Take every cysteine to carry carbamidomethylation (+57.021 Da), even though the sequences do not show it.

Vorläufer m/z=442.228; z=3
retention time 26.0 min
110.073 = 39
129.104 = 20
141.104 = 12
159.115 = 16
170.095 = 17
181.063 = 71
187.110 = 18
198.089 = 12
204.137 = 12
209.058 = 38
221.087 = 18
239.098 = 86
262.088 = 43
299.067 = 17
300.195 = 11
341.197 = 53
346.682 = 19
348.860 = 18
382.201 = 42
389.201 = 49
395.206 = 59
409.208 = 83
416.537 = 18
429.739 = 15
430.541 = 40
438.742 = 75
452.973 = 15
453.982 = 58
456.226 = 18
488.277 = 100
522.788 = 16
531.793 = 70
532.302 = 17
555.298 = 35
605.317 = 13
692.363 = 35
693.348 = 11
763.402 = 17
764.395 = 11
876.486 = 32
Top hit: no confident match

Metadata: This one is from Homo sapiens. Proteolysis: trypsin. MS/MS fragmentation: HCD.